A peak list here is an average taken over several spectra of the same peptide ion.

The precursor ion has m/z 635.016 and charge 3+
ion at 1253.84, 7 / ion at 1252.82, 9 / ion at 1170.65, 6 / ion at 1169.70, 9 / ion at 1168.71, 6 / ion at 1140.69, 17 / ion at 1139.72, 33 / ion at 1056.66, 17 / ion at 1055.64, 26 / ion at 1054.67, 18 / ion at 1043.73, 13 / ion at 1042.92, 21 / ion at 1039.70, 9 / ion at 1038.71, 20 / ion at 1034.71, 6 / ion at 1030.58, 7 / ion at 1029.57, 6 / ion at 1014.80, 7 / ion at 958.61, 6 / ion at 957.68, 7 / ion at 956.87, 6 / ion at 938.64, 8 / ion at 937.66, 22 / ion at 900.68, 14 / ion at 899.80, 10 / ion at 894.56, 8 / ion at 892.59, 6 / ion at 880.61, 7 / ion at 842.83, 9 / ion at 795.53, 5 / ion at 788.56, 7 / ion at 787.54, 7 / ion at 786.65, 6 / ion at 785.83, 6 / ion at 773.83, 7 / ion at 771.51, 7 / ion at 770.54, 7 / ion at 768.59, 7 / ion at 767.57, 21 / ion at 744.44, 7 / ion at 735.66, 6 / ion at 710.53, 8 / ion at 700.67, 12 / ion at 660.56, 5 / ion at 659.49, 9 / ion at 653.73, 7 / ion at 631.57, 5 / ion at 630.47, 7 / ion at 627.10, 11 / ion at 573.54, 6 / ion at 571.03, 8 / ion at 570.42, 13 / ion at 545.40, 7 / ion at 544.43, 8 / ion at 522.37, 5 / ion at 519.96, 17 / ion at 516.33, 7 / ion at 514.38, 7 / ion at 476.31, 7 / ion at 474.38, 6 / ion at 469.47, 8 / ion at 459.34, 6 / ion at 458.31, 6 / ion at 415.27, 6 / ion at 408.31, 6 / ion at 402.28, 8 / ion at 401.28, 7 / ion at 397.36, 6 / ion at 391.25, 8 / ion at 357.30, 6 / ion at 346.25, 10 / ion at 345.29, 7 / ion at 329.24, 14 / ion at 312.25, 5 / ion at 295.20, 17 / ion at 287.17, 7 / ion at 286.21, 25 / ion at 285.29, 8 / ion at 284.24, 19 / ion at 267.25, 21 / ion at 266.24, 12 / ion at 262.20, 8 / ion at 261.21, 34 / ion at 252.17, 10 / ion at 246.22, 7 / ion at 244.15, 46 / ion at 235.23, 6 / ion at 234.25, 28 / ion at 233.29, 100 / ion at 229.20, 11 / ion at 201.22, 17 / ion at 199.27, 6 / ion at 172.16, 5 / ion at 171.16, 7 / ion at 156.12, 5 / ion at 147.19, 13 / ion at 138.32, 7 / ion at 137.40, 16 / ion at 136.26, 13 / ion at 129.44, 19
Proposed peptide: AGDLFFITTGLGHVEVVK (99%)
Molecular formula: C89H139N21O25 | Calculated monoisotopic mass: 1902.0251 Da | Share of listed intensity explained: 29% | Cleavages seen: 15 of 17 | Order not fixed by the main ion series: A1-D3
Annotated peaks:
  147.19 y1
  244.15 b3
  246.22 y2
  329.24 a4
  345.29 y3
  357.30 b4
  469.47 y9++
  474.38 y4
  519.96 y10++
  570.42 y11++
  573.54 y5
  627.10 y12++
  700.67 y13++
  710.53 y6
  767.57 y7
  768.59 y7 iso1
  880.61 y8
  937.66 y9
  938.64 y9 iso1
  1038.71 y10
  1039.70 y10 iso1
  1139.72 y11
  1140.69 y11 iso1
  1252.82 y12
  1253.84 y12 iso1

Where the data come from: The sample was prepared from Zea mays. Tandem mass spectra were obtained by HCD. Fragments were measured at unit resolution, so match them within 0.5 m/z.